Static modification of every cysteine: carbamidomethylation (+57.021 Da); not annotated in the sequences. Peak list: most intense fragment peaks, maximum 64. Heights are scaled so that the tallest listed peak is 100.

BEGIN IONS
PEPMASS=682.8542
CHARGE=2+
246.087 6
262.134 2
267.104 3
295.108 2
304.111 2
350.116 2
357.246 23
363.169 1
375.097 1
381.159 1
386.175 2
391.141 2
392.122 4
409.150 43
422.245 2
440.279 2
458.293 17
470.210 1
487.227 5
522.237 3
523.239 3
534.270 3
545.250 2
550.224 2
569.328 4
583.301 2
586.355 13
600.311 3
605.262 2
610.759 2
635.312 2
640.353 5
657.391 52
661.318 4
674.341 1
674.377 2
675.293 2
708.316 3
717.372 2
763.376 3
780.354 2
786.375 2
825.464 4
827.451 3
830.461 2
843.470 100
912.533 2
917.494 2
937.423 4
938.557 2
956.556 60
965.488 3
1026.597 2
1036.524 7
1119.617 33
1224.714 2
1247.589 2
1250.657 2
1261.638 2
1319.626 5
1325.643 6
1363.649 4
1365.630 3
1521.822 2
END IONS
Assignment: NMYIWAQTPIK [0.99]
Calculated mass: 1363.6958 Da
Precursor mass error: -1.5 ppm
Share of listed intensity explained: 78%
Residues the ladder does not order: P9-K11
Peak assignments:
843.470,y(7)
956.556,y(8)
657.391,y(6)
409.150,b(3)
1119.617,y(9)
357.246,y(3)
458.293,y(4)
586.355,y(5)
246.087,b(2)
487.227,WAQT internal
392.122,b(3)-17
569.328,y(5)-17
825.464,y(7)-18
708.316,b(5)
522.237,b(4)
534.270,YIWA internal
391.141,b(3)-18
1250.657,y(10)
295.108,MY internal
381.159,a(3)
674.341,prec-17^2+

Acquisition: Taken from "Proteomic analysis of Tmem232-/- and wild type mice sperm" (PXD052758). The sample originates from Mus musculus. Experimental condition: material: sperm from caudal epididymis; time: 8 weeks old; multiplexed genotypes: Tmem232 knockout and wild type. The protein sample was treated with trypsin for digestion. Acquisition instrument: timsTOF Pro. Fragment peaks have been charge-reduced to 1+ wherever their charge could be determined.